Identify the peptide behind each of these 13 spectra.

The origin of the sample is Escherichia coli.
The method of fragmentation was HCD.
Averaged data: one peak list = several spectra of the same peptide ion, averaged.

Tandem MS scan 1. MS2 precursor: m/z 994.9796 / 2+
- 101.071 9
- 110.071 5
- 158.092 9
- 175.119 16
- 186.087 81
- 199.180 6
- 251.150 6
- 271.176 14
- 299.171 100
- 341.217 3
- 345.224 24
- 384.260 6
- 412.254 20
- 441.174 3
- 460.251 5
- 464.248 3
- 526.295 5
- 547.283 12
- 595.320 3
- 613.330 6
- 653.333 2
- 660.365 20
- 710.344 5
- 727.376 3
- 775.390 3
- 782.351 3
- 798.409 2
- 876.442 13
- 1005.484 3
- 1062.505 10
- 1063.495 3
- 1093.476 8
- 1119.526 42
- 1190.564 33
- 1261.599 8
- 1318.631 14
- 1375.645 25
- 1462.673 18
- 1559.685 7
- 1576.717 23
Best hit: (cm)-AGLINSGGAAGGETDLSDAVR (confidence 0.99)
Protein's organism: Escherichia coli
Matched peaks:
- 101.071 9 "?"
- 110.071 5 "?"
- 158.092 9 "y(1)-NH3"
- 175.119 16 "y(1)"
- 186.087 81 "internal GGA"
- 199.180 6 "?"
- 251.150 6 "?"
- 271.176 14 "?"
- 299.171 100 "?"
- 341.217 3 "internal LIN"
- 345.224 24 "y(3)"
- 384.260 6 "?"
- 412.254 20 "?"
- 441.174 3 "?"
- 460.251 5 "y(4)"
- 464.248 3 "?"
- 526.295 5 "?"
- 547.283 12 "y(5)"
- 595.320 3 "?"
- 613.330 6 "?"
- 653.333 2 "?"
- 660.365 20 "y(6)"
- 710.344 5 "b(8)-H2O"
- 727.376 3 "?"
- 775.390 3 "y(7)"
- 782.351 3 "?"
- 798.409 2 "?"
- 876.442 13 "y(8)"
- 1005.484 3 "y(9)"
- 1062.505 10 "y(10)"
- 1063.495 3 "y(10) M+1"
- 1093.476 8 "?"
- 1119.526 42 "y(11)"
- 1190.564 33 "y(12)"
- 1261.599 8 "y(13)"
- 1318.631 14 "y(14)"
- 1375.645 25 "y(15)"
- 1462.673 18 "y(16)"
- 1559.685 7 "y(17)-NH3"
- 1576.717 23 "y(17)"

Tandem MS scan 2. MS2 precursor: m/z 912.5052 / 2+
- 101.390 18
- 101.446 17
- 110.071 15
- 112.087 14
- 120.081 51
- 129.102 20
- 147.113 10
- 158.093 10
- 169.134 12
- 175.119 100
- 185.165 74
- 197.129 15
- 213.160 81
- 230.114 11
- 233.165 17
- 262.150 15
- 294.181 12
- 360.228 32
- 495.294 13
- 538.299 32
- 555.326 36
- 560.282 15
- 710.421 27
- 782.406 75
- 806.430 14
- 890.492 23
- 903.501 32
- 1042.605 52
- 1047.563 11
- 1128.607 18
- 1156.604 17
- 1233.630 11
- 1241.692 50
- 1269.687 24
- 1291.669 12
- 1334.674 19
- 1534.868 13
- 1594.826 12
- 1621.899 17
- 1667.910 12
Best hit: VIFLTADAFGVLPPVSR with a sodium ion in place of a proton (+21.982 Da) (unlocalised) (confidence 0.90)
Protein's organism: Escherichia coli
Matched peaks:
- 101.390 18 "?"
- 101.446 17 "?"
- 110.071 15 "?"
- 112.087 14 "imm. R-NH3"
- 120.081 51 "imm. F"
- 129.102 20 "?"
- 147.113 10 "?"
- 158.093 10 "y(1)-NH3"
- 169.134 12 "internal PV-CO"
- 175.119 100 "y(1)"
- 185.165 74 "a(2)"
- 197.129 15 "internal PV"
- 213.160 81 "b(2)"
- 230.114 11 "?"
- 233.165 17 "?"
- 262.150 15 "y(2)"
- 294.181 12 "internal PPV"
- 360.228 32 "b(3)"
- 495.294 13 "?"
- 538.299 32 "y(5)-NH3"
- 555.326 36 "y(5)"
- 560.282 15 "?"
- 710.421 27 "?"
- 782.406 75 "b(7)"
- 806.430 14 "y(15)++"
- 890.492 23 "?"
- 903.501 32 "precursor-H2O++"
- 1042.605 52 "y(10)"
- 1047.563 11 "?"
- 1128.607 18 "a(11)"
- 1156.604 17 "b(11)"
- 1233.630 11 "y(12)-NH3"
- 1241.692 50 "a(12)"
- 1269.687 24 "b(12)"
- 1291.669 12 "?"
- 1334.674 19 "y(13)-NH3"
- 1534.868 13 "?"
- 1594.826 12 "y(15)-NH3"
- 1621.899 17 "?"
- 1667.910 12 "?"

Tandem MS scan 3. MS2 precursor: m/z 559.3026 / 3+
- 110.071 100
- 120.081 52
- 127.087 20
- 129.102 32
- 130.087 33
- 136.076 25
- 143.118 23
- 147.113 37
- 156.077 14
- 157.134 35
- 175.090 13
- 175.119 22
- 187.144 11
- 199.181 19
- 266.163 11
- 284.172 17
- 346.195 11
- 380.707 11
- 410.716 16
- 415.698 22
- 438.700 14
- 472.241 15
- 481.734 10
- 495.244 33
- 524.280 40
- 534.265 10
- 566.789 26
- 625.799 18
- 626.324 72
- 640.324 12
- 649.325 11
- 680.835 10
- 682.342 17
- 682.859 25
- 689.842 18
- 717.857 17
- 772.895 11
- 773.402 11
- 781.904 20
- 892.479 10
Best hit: LAIALAQEGGIGFIHK + a potassium ion in place of a proton (+37.956 Da) (site open) (confidence 0.90)
Protein's organism: Escherichia coli
Matched peaks:
- 110.071 100 "imm. H"
- 120.081 52 "imm. F"
- 127.087 20 "?"
- 129.102 32 "y(1)-H2O"
- 130.087 33 "y(1)-NH3"
- 136.076 25 "?"
- 143.118 23 "?"
- 147.113 37 "y(1)"
- 156.077 14 "?"
- 157.134 35 "a(2)"
- 175.090 13 "?"
- 175.119 22 "?"
- 187.144 11 "?"
- 199.181 19 "?"
- 266.163 11 "y(2)-H2O"
- 284.172 17 "y(2)"
- 346.195 11 "?"
- 380.707 11 "?"
- 410.716 16 "?"
- 415.698 22 "?"
- 438.700 14 "?"
- 472.241 15 "?"
- 481.734 10 "?"
- 495.244 33 "?"
- 524.280 40 "?"
- 534.265 10 "?"
- 566.789 26 "?"
- 625.799 18 "?"
- 626.324 72 "?"
- 640.324 12 "?"
- 649.325 11 "?"
- 680.835 10 "y(13)-H2O++"
- 682.342 17 "?"
- 682.859 25 "?"
- 689.842 18 "y(13)++"
- 717.857 17 "?"
- 772.895 11 "y(15)-H2O++"
- 773.402 11 "y(15)-NH3++"
- 781.904 20 "y(15)++"
- 892.479 10 "?"

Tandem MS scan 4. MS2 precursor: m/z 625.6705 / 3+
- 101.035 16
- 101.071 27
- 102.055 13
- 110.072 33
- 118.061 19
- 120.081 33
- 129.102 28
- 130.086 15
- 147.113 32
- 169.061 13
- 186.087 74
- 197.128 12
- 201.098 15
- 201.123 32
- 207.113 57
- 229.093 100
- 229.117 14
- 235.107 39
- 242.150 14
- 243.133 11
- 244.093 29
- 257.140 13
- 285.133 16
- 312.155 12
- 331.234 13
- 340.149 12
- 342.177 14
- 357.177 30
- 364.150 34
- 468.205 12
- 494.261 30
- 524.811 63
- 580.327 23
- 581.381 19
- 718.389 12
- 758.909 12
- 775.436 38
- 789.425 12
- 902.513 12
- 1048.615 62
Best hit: (carb)-GQIQDIEPEQIHLAIK (confidence 0.90)
Protein's organism: Escherichia coli
Matched peaks:
- 101.035 16 "b(1)"
- 101.071 27 "imm. Q"
- 102.055 13 "imm. E"
- 110.072 33 "imm. H"
- 118.061 19 "?"
- 120.081 33 "?"
- 129.102 28 "y(1)-H2O"
- 130.086 15 "y(1)-NH3"
- 147.113 32 "y(1)"
- 169.061 13 "?"
- 186.087 74 "?"
- 197.128 12 "?"
- 201.098 15 "a(2)"
- 201.123 32 "?"
- 207.113 57 "?"
- 229.093 100 "b(2)"
- 229.117 14 "?"
- 235.107 39 "?"
- 242.150 14 "?"
- 243.133 11 "?"
- 244.093 29 "?"
- 257.140 13 "?"
- 285.133 16 "?"
- 312.155 12 "?"
- 331.234 13 "y(3)"
- 340.149 12 "?"
- 342.177 14 "b(3)"
- 357.177 30 "internal IQD"
- 364.150 34 "?"
- 468.205 12 "?"
- 494.261 30 "?"
- 524.811 63 "y(9)++"
- 580.327 23 "y(10)-H2O++"
- 581.381 19 "y(5)"
- 718.389 12 "internal PEQIHL"
- 758.909 12 "y(13)-NH3++"
- 775.436 38 "?"
- 789.425 12 "?"
- 902.513 12 "?"
- 1048.615 62 "y(9)"

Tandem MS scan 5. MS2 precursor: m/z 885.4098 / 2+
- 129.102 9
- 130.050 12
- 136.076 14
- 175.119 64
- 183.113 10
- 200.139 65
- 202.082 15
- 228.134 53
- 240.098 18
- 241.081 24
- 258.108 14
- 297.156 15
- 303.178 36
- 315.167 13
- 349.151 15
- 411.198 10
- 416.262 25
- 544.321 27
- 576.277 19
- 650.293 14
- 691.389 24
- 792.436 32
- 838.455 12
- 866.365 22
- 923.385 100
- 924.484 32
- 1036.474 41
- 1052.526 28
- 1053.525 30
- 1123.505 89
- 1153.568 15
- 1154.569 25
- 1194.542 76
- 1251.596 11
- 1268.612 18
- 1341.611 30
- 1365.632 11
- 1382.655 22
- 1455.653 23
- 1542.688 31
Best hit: NLSNFASLGSQ(deam)C(cam)TVDR (confidence 0.99)
Matched peaks:
- 129.102 9 "?"
- 130.050 12 "?"
- 136.076 14 "?"
- 175.119 64 "y(1)"
- 183.113 10 "?"
- 200.139 65 "a(2)"
- 202.082 15 "internal SN"
- 228.134 53 "b(2)"
- 240.098 18 "?"
- 241.081 24 "?"
- 258.108 14 "?"
- 297.156 15 "b(3)-H2O"
- 303.178 36 "?"
- 315.167 13 "b(3)"
- 349.151 15 "internal SNF"
- 411.198 10 "b(4)-H2O"
- 416.262 25 "?"
- 544.321 27 "?"
- 576.277 19 "b(5)"
- 650.293 14 "y(5)"
- 691.389 24 "?"
- 792.436 32 "?"
- 838.455 12 "?"
- 866.365 22 "y(7)"
- 923.385 100 "y(8)"
- 924.484 32 "?"
- 1036.474 41 "y(9)"
- 1052.526 28 "?"
- 1053.525 30 "?"
- 1123.505 89 "y(10)"
- 1153.568 15 "?"
- 1154.569 25 "?"
- 1194.542 76 "y(11)"
- 1251.596 11 "?"
- 1268.612 18 "?"
- 1341.611 30 "y(12)"
- 1365.632 11 "?"
- 1382.655 22 "?"
- 1455.653 23 "y(13)"
- 1542.688 31 "y(14)"

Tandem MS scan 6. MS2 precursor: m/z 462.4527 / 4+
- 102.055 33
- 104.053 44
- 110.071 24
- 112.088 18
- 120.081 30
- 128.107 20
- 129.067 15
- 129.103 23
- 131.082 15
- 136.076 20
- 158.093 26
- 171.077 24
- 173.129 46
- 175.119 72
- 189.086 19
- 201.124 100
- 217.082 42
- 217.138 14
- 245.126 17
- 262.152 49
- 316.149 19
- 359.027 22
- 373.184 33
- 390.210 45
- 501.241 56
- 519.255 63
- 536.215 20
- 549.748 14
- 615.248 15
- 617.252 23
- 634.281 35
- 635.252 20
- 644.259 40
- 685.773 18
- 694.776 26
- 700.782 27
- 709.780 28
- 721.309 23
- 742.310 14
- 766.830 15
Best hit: VTDIMGEIASASDEQSR, carrying a potassium ion in place of a proton (+37.956 Da) at an undetermined site (confidence 0.99)
Matched peaks:
- 102.055 33 "imm. E"
- 104.053 44 "imm. M"
- 110.071 24 "?"
- 112.088 18 "imm. R-NH3"
- 120.081 30 "?"
- 128.107 20 "?"
- 129.067 15 "?"
- 129.103 23 "?"
- 131.082 15 "?"
- 136.076 20 "?"
- 158.093 26 "y(1)-NH3"
- 171.077 24 "?"
- 173.129 46 "a(2)"
- 175.119 72 "y(1)"
- 189.086 19 "internal TD-CO"
- 201.124 100 "b(2)"
- 217.082 42 "internal TD"
- 217.138 14 "?"
- 245.126 17 "y(2)-NH3"
- 262.152 49 "y(2)"
- 316.149 19 "b(3)"
- 359.027 22 "?"
- 373.184 33 "y(3)-NH3"
- 390.210 45 "y(3)"
- 501.241 56 "y(4)-H2O"
- 519.255 63 "y(4)"
- 536.215 20 "?"
- 549.748 14 "?"
- 615.248 15 "?"
- 617.252 23 "y(5)-NH3"
- 634.281 35 "y(5)"
- 635.252 20 "y(12)-H2O++"
- 644.259 40 "y(12)++"
- 685.773 18 "?"
- 694.776 26 "?"
- 700.782 27 "y(13)-H2O++"
- 709.780 28 "y(13)++"
- 721.309 23 "y(6)"
- 742.310 14 "?"
- 766.830 15 "?"

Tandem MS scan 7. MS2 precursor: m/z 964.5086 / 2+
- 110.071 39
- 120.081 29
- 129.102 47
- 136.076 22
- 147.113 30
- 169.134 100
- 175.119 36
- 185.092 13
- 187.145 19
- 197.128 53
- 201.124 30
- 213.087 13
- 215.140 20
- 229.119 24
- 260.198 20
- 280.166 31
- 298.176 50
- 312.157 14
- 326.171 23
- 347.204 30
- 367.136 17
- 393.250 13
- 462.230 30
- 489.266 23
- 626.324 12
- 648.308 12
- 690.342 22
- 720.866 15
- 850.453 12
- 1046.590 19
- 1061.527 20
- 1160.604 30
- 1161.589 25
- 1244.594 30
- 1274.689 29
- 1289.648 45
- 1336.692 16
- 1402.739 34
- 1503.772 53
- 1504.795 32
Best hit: LDPVTLEVTQAIHNDLK with a sodium ion in place of a proton (+21.982 Da) (unlocalised) (confidence 0.99)
Protein's organism: Escherichia coli
Matched peaks:
- 110.071 39 "imm. H"
- 120.081 29 "?"
- 129.102 47 "y(1)-H2O"
- 136.076 22 "?"
- 147.113 30 "y(1)"
- 169.134 100 "?"
- 175.119 36 "?"
- 185.092 13 "?"
- 187.145 19 "?"
- 197.128 53 "?"
- 201.124 30 "a(2)"
- 213.087 13 "?"
- 215.140 20 "?"
- 229.119 24 "b(2)"
- 260.198 20 "y(2)"
- 280.166 31 "?"
- 298.176 50 "a(3)"
- 312.157 14 "internal DPV"
- 326.171 23 "b(3)"
- 347.204 30 "?"
- 367.136 17 "?"
- 393.250 13 "?"
- 462.230 30 "?"
- 489.266 23 "?"
- 626.324 12 "?"
- 648.308 12 "y(5)"
- 690.342 22 "?"
- 720.866 15 "?"
- 850.453 12 "y(15)++"
- 1046.590 19 "?"
- 1061.527 20 "y(9)"
- 1160.604 30 "y(10)"
- 1161.589 25 "y(10) M+1"
- 1244.594 30 "?"
- 1274.689 29 "?"
- 1289.648 45 "y(11)"
- 1336.692 16 "?"
- 1402.739 34 "y(12)"
- 1503.772 53 "y(13)"
- 1504.795 32 "y(13) M+1"

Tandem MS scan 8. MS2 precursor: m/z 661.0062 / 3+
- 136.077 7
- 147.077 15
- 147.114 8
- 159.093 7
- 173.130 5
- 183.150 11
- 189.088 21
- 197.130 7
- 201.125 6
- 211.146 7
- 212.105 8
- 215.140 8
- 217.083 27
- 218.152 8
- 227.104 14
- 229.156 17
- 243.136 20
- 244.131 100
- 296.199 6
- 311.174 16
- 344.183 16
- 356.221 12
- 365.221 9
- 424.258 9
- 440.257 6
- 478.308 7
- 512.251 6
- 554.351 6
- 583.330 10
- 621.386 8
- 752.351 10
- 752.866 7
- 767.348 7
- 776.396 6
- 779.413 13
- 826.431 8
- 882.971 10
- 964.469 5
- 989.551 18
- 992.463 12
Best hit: SELSQLSPQPLWDIFAK with a sodium ion in place of a proton (+21.982 Da); the site is not settled (confidence 0.90)
Protein's organism: Escherichia coli
Matched peaks:
- 136.077 7 "?"
- 147.077 15 "?"
- 147.114 8 "y(1)"
- 159.093 7 "imm. W"
- 173.130 5 "?"
- 183.150 11 "?"
- 189.088 21 "a(2)"
- 197.130 7 "?"
- 201.125 6 "y(2)-NH3"
- 211.146 7 "?"
- 212.105 8 "?"
- 215.140 8 "?"
- 217.083 27 "b(2)"
- 218.152 8 "y(2)"
- 227.104 14 "?"
- 229.156 17 "?"
- 243.136 20 "?"
- 244.131 100 "?"
- 296.199 6 "?"
- 311.174 16 "?"
- 344.183 16 "?"
- 356.221 12 "?"
- 365.221 9 "y(3)"
- 424.258 9 "?"
- 440.257 6 "?"
- 478.308 7 "y(4)"
- 512.251 6 "?"
- 554.351 6 "?"
- 583.330 10 "?"
- 621.386 8 "?"
- 752.351 10 "?"
- 752.866 7 "?"
- 767.348 7 "?"
- 776.396 6 "?"
- 779.413 13 "?"
- 826.431 8 "y(14)++"
- 882.971 10 "y(15)++"
- 964.469 5 "?"
- 989.551 18 "?"
- 992.463 12 "?"

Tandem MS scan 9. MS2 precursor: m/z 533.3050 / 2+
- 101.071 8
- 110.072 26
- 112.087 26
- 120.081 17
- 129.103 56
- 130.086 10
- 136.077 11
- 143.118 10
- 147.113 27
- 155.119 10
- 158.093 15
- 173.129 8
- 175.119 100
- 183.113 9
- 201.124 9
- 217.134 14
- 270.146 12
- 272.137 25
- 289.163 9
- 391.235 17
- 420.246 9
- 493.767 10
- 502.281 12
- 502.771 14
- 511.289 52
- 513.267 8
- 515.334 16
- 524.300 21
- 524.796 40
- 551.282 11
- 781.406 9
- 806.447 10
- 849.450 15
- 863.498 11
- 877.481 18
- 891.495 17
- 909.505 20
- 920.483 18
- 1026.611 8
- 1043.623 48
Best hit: KATVELLNR, carrying a sodium ion in place of a proton (+21.982 Da) at an undetermined site (confidence 0.90)
Protein's organism: Escherichia coli
Matched peaks:
- 101.071 8 "?"
- 110.072 26 "?"
- 112.087 26 "imm. R-NH3"
- 120.081 17 "?"
- 129.103 56 "?"
- 130.086 10 "?"
- 136.077 11 "?"
- 143.118 10 "?"
- 147.113 27 "?"
- 155.119 10 "?"
- 158.093 15 "y(1)-NH3"
- 173.129 8 "?"
- 175.119 100 "y(1)"
- 183.113 9 "b(2)-NH3"
- 201.124 9 "?"
- 217.134 14 "?"
- 270.146 12 "?"
- 272.137 25 "y(2)-NH3"
- 289.163 9 "y(2)"
- 391.235 17 "?"
- 420.246 9 "?"
- 493.767 10 "?"
- 502.281 12 "?"
- 502.771 14 "?"
- 511.289 52 "?"
- 513.267 8 "?"
- 515.334 16 "y(4)"
- 524.300 21 "precursor-H2O++"
- 524.796 40 "precursor-NH3++"
- 551.282 11 "b(5)"
- 781.406 9 "?"
- 806.447 10 "?"
- 849.450 15 "y(7)-NH3"
- 863.498 11 "a(8)"
- 877.481 18 "?"
- 891.495 17 "b(8)"
- 909.505 20 "?"
- 920.483 18 "y(8)-NH3"
- 1026.611 8 "?"
- 1043.623 48 "?"

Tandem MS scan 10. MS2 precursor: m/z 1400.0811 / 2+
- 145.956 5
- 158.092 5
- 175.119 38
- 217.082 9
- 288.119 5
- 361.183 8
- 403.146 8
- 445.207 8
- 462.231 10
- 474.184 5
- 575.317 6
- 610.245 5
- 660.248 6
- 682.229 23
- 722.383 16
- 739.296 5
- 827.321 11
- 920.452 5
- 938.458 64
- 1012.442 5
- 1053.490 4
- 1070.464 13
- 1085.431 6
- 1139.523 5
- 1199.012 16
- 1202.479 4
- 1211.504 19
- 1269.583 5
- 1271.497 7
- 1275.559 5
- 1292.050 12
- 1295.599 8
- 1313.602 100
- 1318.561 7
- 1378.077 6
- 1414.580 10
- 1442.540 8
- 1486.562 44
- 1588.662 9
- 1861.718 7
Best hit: TDADAADLITSDC(cam)DPYDSEFITGER + a sodium ion in place of a proton (+21.982 Da) (site open) (confidence 0.99)
Protein's organism: Escherichia coli
Matched peaks:
- 145.956 5 "?"
- 158.092 5 "y(1)-NH3"
- 175.119 38 "y(1)"
- 217.082 9 "b(2)"
- 288.119 5 "b(3)"
- 361.183 8 "y(3)"
- 403.146 8 "b(4)"
- 445.207 8 "y(4)-NH3"
- 462.231 10 "y(4)"
- 474.184 5 "b(5)"
- 575.317 6 "y(5)"
- 610.245 5 "?"
- 660.248 6 "?"
- 682.229 23 "b(7)"
- 722.383 16 "y(6)"
- 739.296 5 "internal PYDSEF"
- 827.321 11 "?"
- 920.452 5 "y(8)-H2O"
- 938.458 64 "y(8)"
- 1012.442 5 "?"
- 1053.490 4 "y(9)"
- 1070.464 13 "?"
- 1085.431 6 "?"
- 1139.523 5 "?"
- 1199.012 16 "y(21)++"
- 1202.479 4 "?"
- 1211.504 19 "b(12)"
- 1269.583 5 "?"
- 1271.497 7 "?"
- 1275.559 5 "?"
- 1292.050 12 "y(23)++"
- 1295.599 8 "y(11)-H2O"
- 1313.602 100 "y(11)"
- 1318.561 7 "?"
- 1378.077 6 "?"
- 1414.580 10 "?"
- 1442.540 8 "?"
- 1486.562 44 "b(14)"
- 1588.662 9 "y(13)"
- 1861.718 7 "b(17)"

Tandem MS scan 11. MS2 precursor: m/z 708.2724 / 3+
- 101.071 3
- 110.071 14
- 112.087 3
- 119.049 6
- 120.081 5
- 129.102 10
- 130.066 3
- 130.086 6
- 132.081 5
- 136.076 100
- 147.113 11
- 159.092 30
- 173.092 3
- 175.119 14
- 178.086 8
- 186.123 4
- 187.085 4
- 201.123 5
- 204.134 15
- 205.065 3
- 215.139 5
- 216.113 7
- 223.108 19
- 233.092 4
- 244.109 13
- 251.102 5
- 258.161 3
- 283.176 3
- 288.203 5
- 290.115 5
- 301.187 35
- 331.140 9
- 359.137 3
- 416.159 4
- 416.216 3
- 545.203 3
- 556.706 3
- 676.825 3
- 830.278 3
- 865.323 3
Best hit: YSGWVESSDNDEHYDPGK + a potassium ion in place of a proton (+37.956 Da) (site open) (confidence 0.90)
Protein's organism: Escherichia coli
Matched peaks:
- 101.071 3 "?"
- 110.071 14 "imm. H"
- 112.087 3 "?"
- 119.049 6 "?"
- 120.081 5 "?"
- 129.102 10 "y(1)-H2O"
- 130.066 3 "?"
- 130.086 6 "y(1)-NH3"
- 132.081 5 "?"
- 136.076 100 "imm. Y"
- 147.113 11 "y(1)"
- 159.092 30 "imm. W"
- 173.092 3 "?"
- 175.119 14 "?"
- 178.086 8 "?"
- 186.123 4 "y(2)-H2O"
- 187.085 4 "?"
- 201.123 5 "?"
- 204.134 15 "y(2)"
- 205.065 3 "?"
- 215.139 5 "?"
- 216.113 7 "internal GW-CO"
- 223.108 19 "a(2)"
- 233.092 4 "b(2)-H2O"
- 244.109 13 "internal GW"
- 251.102 5 "b(2)"
- 258.161 3 "?"
- 283.176 3 "y(3)-H2O"
- 288.203 5 "?"
- 290.115 5 "b(3)-H2O"
- 301.187 35 "y(3)"
- 331.140 9 "internal SGW"
- 359.137 3 "?"
- 416.159 4 "internal HYD"
- 416.216 3 "y(4)"
- 545.203 3 "internal EHYD"
- 556.706 3 "y(9)++"
- 676.825 3 "?"
- 830.278 3 "?"
- 865.323 3 "?"

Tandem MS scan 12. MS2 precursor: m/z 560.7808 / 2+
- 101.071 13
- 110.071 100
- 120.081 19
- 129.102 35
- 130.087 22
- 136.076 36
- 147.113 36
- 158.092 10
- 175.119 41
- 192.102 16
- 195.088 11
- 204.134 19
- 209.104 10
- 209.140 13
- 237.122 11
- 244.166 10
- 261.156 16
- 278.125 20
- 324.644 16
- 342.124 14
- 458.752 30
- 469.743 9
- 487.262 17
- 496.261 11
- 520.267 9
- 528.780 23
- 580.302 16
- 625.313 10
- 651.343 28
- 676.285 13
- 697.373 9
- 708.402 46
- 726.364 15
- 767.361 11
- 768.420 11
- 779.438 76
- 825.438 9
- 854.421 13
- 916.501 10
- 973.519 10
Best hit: M(ox)GHAGAIIAGGK plus a sodium ion in place of a proton (+21.982 Da), site not determined (confidence 0.90)
Protein's organism: Escherichia coli
Matched peaks:
- 101.071 13 "?"
- 110.071 100 "imm. H"
- 120.081 19 "?"
- 129.102 35 "?"
- 130.087 22 "?"
- 136.076 36 "?"
- 147.113 36 "?"
- 158.092 10 "?"
- 175.119 41 "?"
- 192.102 16 "?"
- 195.088 11 "?"
- 204.134 19 "?"
- 209.104 10 "?"
- 209.140 13 "?"
- 237.122 11 "?"
- 244.166 10 "?"
- 261.156 16 "?"
- 278.125 20 "b(3)-CH4SO"
- 324.644 16 "?"
- 342.124 14 "b(3)"
- 458.752 30 "y(10)++"
- 469.743 9 "?"
- 487.262 17 "y(11)++"
- 496.261 11 "?"
- 520.267 9 "?"
- 528.780 23 "precursor-CH4SO++"
- 580.302 16 "?"
- 625.313 10 "?"
- 651.343 28 "?"
- 676.285 13 "?"
- 697.373 9 "?"
- 708.402 46 "y(8)"
- 726.364 15 "?"
- 767.361 11 "?"
- 768.420 11 "?"
- 779.438 76 "y(9)"
- 825.438 9 "?"
- 854.421 13 "?"
- 916.501 10 "y(10)"
- 973.519 10 "y(11)"

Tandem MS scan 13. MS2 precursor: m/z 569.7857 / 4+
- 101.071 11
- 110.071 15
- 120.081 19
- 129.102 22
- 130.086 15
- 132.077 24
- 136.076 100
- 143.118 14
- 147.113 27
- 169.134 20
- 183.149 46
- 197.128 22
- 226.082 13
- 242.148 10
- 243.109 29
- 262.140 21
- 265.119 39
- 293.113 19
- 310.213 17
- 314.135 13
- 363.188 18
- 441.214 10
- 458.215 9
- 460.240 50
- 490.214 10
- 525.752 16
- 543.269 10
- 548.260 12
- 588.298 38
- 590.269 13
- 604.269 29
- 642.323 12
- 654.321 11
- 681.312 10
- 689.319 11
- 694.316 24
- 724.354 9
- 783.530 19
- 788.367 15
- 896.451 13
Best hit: YEPIPVQNVEPTLGIGAPTDK plus a potassium ion in place of a proton (+37.956 Da), site not determined (confidence 0.90)
Protein's organism: Escherichia coli
Matched peaks:
- 101.071 11 "imm. Q"
- 110.071 15 "?"
- 120.081 19 "?"
- 129.102 22 "y(1)-H2O"
- 130.086 15 "y(1)-NH3"
- 132.077 24 "?"
- 136.076 100 "imm. Y"
- 143.118 14 "?"
- 147.113 27 "y(1)"
- 169.134 20 "?"
- 183.149 46 "?"
- 197.128 22 "?"
- 226.082 13 "?"
- 242.148 10 "internal IGA"
- 243.109 29 "?"
- 262.140 21 "y(2)"
- 265.119 39 "a(2)"
- 293.113 19 "b(2)"
- 310.213 17 "internal IPV"
- 314.135 13 "internal PTD"
- 363.188 18 "y(3)"
- 441.214 10 "?"
- 458.215 9 "?"
- 460.240 50 "y(4)"
- 490.214 10 "?"
- 525.752 16 "?"
- 543.269 10 "?"
- 548.260 12 "?"
- 588.298 38 "y(6)"
- 590.269 13 "?"
- 604.269 29 "?"
- 642.323 12 "?"
- 654.321 11 "?"
- 681.312 10 "?"
- 689.319 11 "?"
- 694.316 24 "?"
- 724.354 9 "?"
- 783.530 19 "?"
- 788.367 15 "?"
- 896.451 13 "?"